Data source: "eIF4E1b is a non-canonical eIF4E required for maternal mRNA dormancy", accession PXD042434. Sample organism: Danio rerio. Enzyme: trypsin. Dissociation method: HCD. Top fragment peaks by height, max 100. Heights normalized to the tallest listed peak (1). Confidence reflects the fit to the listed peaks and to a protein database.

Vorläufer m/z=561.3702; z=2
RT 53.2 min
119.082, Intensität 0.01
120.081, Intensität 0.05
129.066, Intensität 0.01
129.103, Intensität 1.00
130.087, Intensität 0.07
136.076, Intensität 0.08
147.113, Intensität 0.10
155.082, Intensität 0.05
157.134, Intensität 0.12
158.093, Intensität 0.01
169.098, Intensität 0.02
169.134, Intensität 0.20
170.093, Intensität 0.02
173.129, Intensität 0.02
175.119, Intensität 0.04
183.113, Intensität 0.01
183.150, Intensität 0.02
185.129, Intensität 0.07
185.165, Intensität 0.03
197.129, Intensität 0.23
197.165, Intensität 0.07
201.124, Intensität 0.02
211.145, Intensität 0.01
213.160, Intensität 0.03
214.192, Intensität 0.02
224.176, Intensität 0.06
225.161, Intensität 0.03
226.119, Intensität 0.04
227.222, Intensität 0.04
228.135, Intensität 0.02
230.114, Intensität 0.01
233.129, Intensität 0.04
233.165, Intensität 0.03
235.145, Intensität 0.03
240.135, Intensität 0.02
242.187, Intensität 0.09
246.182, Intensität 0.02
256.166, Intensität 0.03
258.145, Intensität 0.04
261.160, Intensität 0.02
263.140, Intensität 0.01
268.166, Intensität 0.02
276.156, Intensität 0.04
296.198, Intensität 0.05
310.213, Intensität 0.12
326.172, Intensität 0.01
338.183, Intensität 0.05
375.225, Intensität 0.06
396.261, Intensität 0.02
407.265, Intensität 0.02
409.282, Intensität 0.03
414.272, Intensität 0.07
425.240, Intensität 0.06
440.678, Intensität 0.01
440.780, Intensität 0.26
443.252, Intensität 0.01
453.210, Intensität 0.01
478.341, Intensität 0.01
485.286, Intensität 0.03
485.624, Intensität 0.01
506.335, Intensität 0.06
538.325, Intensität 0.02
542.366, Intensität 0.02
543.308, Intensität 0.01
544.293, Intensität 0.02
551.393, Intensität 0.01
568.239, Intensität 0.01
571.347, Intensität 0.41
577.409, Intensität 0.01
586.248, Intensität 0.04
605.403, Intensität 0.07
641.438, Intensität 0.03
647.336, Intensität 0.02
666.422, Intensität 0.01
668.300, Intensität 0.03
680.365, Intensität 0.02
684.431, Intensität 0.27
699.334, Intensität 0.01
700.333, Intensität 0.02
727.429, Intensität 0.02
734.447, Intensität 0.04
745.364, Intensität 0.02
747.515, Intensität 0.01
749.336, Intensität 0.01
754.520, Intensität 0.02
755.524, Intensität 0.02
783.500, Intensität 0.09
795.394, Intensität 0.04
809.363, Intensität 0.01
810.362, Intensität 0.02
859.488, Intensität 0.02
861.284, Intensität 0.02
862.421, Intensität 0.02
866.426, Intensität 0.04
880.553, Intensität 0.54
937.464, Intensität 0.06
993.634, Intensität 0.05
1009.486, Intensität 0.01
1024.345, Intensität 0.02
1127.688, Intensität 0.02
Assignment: KLPVLPVVEK
Assignment confidence: confident, 99%
Mods: none
Monoisotopic mass: 1120.7220 Da
Precursor error: +3.4 ppm
Protein match: Double-stranded RNA-binding protein Staufen homolog 2 (stau2, Q7ZW47)
Position in protein: 274-283
Protein's organism: Danio rerio
Order taken from the database: P6-V7
What each peak is: y1-H2O at 129.103 | y1-NH3 at 130.087 | y1 at 147.113 | a2 at 214.192 | b2-H2O at 224.176 | b2-NH3 at 225.161 | b2 at 242.187 | y2-H2O at 258.145 | y2 at 276.156 | internal PVV at 296.198 | internal LPV at 310.213 | y3 at 375.225 | internal PVLP at 407.265 | internal VLPV at 409.282 | internal PVVE at 425.240 | y8(2+) at 440.780 | internal PVLPV at 506.335 | b5 at 551.393 | y5 at 571.347 | internal PVLPVV at 605.403 | y6-H2O at 666.422 | y6 at 684.431 | b7 at 747.515 | y7 at 783.500 | y8 at 880.553 | y9 at 993.634